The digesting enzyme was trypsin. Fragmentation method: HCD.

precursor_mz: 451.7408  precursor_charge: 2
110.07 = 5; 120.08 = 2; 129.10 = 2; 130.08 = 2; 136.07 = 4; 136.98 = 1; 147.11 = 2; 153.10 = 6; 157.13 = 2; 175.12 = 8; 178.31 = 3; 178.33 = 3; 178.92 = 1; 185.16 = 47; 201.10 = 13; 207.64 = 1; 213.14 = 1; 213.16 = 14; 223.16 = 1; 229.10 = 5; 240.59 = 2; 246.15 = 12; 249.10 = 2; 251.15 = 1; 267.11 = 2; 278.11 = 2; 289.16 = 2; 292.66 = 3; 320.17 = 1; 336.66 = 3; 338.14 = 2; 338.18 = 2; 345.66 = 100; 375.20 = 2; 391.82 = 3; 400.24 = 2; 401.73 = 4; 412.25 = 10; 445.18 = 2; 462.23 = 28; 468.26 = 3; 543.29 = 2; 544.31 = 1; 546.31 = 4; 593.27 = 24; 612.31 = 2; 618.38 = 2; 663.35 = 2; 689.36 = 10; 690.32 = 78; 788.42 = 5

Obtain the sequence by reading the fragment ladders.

The 2+ precursor ion, m/z 451.7408, has neutral mass 901.467 Da.

In the y series, reading runs from the C-terminus and begins at water plus a proton (19.018):
y1 175.12: +156.10 = R
y2 246.15: +71.03 = A
y3 375.20: +129.05 = E
y4 462.23: +87.03 = S
y5 593.27: +131.04 = M
y6 690.32: +97.05 = P
Remainder from the last y ion to MH+: 212.15 = perhaps L/I + V (order unknown)

Combined: [212.15]PMSEAR. These steps give only the mass of each gap.

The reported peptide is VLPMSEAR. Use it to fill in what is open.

VL weighs 212.152, for the gap of 212.15.
Calculated mass 901.469 Da; observed 901.467 Da.

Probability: 99%
Assignments:
- y1, 175.12
- a2, 185.16
- int PM-CO, 201.10
- b2, 213.16
- int PM, 229.10
- y2, 246.15
- y6-H2O++, 336.66
- y6++, 345.66
- y3, 375.20
- y4, 462.23
- y5, 593.27
- y6, 690.32